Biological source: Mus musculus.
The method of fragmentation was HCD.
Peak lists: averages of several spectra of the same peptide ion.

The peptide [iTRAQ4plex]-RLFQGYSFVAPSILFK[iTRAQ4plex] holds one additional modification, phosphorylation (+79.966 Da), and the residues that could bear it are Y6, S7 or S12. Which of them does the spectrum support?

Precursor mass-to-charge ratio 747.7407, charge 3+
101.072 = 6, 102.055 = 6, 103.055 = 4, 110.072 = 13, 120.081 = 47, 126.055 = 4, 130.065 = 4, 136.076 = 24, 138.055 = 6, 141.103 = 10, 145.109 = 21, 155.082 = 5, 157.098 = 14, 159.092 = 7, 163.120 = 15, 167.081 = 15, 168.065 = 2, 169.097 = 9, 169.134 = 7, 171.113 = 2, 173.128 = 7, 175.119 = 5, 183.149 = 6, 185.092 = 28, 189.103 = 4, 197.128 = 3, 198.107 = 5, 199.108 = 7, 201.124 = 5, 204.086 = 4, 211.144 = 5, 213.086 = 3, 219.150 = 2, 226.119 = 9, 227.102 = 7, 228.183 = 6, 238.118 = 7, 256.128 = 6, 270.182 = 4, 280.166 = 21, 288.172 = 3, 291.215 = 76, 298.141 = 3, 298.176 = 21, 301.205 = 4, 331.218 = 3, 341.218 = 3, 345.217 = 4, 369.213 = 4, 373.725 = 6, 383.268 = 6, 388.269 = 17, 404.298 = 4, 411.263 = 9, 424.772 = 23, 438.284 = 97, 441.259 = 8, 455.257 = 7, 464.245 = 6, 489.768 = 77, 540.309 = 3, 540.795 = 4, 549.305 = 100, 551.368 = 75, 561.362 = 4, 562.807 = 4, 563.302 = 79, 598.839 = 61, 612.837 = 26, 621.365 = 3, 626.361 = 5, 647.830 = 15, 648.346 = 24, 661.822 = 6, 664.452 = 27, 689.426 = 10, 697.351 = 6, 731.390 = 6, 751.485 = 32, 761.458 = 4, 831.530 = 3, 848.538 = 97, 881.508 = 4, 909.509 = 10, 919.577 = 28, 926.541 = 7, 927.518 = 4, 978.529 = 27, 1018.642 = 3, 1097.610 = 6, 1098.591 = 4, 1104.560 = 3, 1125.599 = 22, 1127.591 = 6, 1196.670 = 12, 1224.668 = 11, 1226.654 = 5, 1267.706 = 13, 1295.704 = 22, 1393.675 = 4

The ion evidence from b6++ at 455.257 and b6 at 909.509 matches a modified S7 and not a modification on Y6. Judged by y5 at 751.485, y6 at 848.538 and y7 at 919.577, the fit is to S7 and not to S12. The site is S7, that is, [iTRAQ4plex]-RLFQGYS[Phospho]FVAPSILFK[iTRAQ4plex].

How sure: confident
Ion assignments:
| m/z | ion |
|---|---|
| 291.215 | y1 |
| 438.284 | y2 |
| 551.368 | y3 |
| 664.452 | y4 |
| 751.485 | y5 |
| 848.538 | y6 |
| 424.772 | y6++ |
| 919.577 | y7 |
| 1018.642 | y8 |
| 561.362 | b3 |
| 689.426 | b4 |
| 345.217 | b4++ |
| 373.725 | b5++ |
| 909.509 | b6 |
| 455.257 | b6++ |
| 661.822 | b9++ |
| 1393.675 | b10 |
| 697.351 | b10++ |
| 978.529 | b7-H3PO4 |
| 489.768 | b7-H3PO4++ |
| 1125.599 | b8-H3PO4 |
| 563.302 | b8-H3PO4++ |
| 1224.668 | b9-H3PO4 |
| 612.837 | b9-H3PO4++ |
| 1295.704 | b10-H3PO4 |
| 881.508 | a6 |
| 141.103 | internal-AP-CO |
| 157.098 | internal-PS-CO |
| 167.081 | internal-PS-H2O |
| 169.097 | internal-AP |
| 171.113 | internal-VA |
| 173.128 | internal-SI-CO |
| 185.092 | internal-PS |
| 201.124 | internal-SI |
| 238.118 | internal-APS-H2O |
| 256.128 | internal-APS |
| 280.166 | internal-PSI-H2O |
| 298.176 | internal-PSI |
| 369.213 | internal-APSI |
| 411.263 | internal-PSIL |
| 101.072 | imm Q |
| 120.081 | imm F |
| 136.076 | imm Y |
| 145.109 | tag ion |